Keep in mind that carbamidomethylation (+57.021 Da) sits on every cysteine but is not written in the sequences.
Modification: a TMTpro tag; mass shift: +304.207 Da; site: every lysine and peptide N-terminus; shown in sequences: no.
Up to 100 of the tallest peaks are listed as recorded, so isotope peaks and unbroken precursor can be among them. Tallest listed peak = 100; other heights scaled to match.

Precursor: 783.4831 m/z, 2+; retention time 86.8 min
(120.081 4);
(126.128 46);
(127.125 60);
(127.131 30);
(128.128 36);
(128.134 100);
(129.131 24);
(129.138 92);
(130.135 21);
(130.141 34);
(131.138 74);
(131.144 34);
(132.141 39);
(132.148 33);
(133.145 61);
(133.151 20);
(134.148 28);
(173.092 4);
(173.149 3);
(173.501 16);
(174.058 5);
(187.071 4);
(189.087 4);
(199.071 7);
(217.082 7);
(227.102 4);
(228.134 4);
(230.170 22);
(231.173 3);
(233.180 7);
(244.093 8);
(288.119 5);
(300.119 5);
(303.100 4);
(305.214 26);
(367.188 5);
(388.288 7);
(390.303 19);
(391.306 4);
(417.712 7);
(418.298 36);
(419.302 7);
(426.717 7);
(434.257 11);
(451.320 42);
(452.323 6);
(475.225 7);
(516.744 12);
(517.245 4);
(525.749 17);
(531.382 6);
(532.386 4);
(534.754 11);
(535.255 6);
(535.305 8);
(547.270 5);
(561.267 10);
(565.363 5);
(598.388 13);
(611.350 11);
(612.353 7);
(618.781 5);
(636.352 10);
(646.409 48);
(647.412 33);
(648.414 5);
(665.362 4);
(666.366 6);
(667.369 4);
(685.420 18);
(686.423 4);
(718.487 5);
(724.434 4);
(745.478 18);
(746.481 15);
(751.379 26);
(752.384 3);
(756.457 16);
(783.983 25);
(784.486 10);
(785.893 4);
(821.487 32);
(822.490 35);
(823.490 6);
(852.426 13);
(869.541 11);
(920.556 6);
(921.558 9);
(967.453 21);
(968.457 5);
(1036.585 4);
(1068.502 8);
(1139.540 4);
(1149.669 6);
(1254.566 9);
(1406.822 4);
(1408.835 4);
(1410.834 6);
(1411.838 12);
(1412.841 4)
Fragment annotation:
mz,ion
451.320,y1
611.350,y2
724.434,y3
821.487,y4
920.556,y5
418.298,b1
531.382,b2
646.409,b3
745.478,b4
390.303,a1
305.214,cleaved tag
126.128,reporter ion
127.125,reporter ion
127.131,reporter ion
128.128,reporter ion
128.134,reporter ion
129.131,reporter ion
129.138,reporter ion
130.135,reporter ion
130.141,reporter ion
131.138,reporter ion
131.144,reporter ion
132.141,reporter ion
132.148,reporter ion
133.145,reporter ion
133.151,reporter ion
134.148,reporter ion
391.306,a1 isotope
419.302,b1 isotope
452.323,y1 isotope
532.386,b2 isotope
612.353,y2 isotope
647.412,b3 isotope
648.414,b3 2nd isotope
746.481,b4 isotope
Likeliest peptide: ILDVPLCK [very strong]
Mods: only the fixed ones
Elemental formula: C59[13C]14H126N12[15N]4O18S
Precursor mass error: +0.6 ppm
Cleavages seen: 7 of 7
Taxon: Rattus norvegicus
Measured neutral mass: 1564.952 Da
Likely co-fragmented peptide: ETTDTDTADQVIASFK, charge 3, m/z 784.08; its peaks: b2 535.305, y2 598.388, b3 636.352, y3 685.420, b4 751.379, y4 756.457, b5 852.426, y5 869.541, b6 967.453, b7 1068.502, b8 1139.540, b9 1254.566

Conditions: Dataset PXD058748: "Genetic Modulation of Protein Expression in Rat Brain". Biological source: Rattus norvegicus. Recorded for this sample: material: whole brain. The digestion used trypsin. Instrument used: Orbitrap Fusion. Fragmentation used: HCD.